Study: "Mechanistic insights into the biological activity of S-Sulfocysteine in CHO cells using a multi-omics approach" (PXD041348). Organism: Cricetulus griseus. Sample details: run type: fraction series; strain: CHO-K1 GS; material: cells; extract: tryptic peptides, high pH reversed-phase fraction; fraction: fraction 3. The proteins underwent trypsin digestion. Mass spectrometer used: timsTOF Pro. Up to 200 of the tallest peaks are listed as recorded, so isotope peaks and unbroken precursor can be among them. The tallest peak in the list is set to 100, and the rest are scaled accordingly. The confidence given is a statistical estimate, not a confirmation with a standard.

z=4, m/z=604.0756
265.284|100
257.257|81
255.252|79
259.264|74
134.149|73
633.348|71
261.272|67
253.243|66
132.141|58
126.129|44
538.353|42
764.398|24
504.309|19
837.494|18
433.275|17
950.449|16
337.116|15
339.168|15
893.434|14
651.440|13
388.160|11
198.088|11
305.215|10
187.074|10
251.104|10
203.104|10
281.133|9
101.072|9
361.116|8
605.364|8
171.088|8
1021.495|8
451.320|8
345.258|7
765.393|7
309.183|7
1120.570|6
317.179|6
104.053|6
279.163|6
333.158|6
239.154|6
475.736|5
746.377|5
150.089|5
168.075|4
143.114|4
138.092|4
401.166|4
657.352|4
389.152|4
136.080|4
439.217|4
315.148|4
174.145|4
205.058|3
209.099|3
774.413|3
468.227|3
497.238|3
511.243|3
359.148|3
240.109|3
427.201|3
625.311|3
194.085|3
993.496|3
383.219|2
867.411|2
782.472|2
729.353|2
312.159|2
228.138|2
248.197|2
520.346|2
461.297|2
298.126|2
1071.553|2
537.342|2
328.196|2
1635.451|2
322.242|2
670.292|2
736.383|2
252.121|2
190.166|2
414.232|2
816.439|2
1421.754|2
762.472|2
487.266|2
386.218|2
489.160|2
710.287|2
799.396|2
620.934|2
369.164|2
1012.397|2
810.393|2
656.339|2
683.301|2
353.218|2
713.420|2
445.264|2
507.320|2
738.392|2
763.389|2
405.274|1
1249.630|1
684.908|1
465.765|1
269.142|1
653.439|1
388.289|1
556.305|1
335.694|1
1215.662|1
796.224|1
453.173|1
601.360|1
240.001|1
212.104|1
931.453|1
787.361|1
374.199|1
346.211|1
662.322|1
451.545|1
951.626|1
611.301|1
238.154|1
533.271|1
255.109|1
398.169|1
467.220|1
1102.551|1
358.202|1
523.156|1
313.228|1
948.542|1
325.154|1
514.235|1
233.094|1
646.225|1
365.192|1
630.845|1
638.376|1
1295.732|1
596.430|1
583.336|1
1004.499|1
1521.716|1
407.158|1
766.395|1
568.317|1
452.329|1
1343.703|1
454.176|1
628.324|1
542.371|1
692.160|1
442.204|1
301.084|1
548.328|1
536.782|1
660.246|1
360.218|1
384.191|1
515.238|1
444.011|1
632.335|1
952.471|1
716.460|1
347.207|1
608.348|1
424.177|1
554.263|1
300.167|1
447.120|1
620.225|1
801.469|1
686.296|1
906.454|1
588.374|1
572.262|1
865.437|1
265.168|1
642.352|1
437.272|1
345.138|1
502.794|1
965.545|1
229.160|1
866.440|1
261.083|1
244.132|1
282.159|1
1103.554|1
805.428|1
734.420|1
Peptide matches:
* [+304.2071]-QAEMEGAVQSIQGELSK[+304.2071], probability 99%
Mass error: -3.4 ppm
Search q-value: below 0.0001
Protein's organism: Cricetulus griseus
Observed mass: 2412.273 Da
Fragment ions: reporter ion (134.149), b_3 (633.348), reporter ion (132.141), reporter ion (126.129), y_2 (538.353), b_4 (764.398), b_2 (504.309), y_5 (837.494), b_1 (433.275), b_6 (950.449), b_5 (893.434), y_3 (651.440), tag ion (305.215), imm Q (101.072), b_7 (1021.495), y_1 (451.320), b_8 (1120.570), imm M (104.053), b_4-H2O (746.377), int. MEGA (389.152), a_7 (993.496), y_2-H2O (520.346), y_13-H2O 2+ (816.439), y_4-H2O (762.472), a_1 (405.274), b_8-H2O (1102.551), y_6-NH3 (948.542), y_9-H2O 2+ (638.376), y_8 2+ (583.336), a_5 (865.437), y_6 (965.545), a_5 isotope (866.440), b_8-H2O isotope (1103.554)